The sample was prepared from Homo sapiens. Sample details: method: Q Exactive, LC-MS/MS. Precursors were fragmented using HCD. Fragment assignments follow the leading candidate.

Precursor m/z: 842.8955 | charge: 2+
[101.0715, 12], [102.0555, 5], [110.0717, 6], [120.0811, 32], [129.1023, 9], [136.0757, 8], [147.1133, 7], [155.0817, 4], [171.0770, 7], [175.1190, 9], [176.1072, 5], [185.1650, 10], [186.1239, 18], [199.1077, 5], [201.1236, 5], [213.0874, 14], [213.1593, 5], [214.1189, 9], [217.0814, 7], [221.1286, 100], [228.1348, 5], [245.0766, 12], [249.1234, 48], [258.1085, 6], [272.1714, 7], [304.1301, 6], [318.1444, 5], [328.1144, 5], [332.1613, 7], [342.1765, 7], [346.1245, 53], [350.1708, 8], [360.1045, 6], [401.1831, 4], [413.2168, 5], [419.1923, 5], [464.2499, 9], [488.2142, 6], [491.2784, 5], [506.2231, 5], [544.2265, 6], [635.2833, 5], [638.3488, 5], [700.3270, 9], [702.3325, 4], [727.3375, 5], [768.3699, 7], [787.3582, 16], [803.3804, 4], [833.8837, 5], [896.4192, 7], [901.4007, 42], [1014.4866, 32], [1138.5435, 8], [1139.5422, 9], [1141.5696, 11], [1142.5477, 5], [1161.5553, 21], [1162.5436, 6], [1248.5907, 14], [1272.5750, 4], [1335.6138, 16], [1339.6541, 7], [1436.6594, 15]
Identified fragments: imm. F = 120.0811; internal PT = 199.1077; internal PD = 213.0874; a2 = 221.1286; internal LN = 228.1348; b2 = 249.1234; y3-H2O = 328.1144; b3-H2O = 332.1613; y3 = 346.1245; b3 = 350.1708; b4-H2O = 419.1923; b5-H2O = 506.2231; y5 = 544.2265; y6 = 700.3270; y7 = 787.3582; p-H2O²⁺ = 833.8837; y8 = 901.4007; y9 = 1014.4866; b10 = 1141.5696; y10 = 1161.5553; y11 = 1248.5907; y12 = 1335.6138; b12 = 1339.6541; y13 = 1436.6594
Best candidate: TFTSSFLNSRPTPDD (prob. 99%)
Modified residues: none
Molecular formula: C73H109N19O27
Precursor error: +1.4 ppm
Matched intensity: 64%
Stretches of unproven order: T1-F2, P11-T12, P13-D15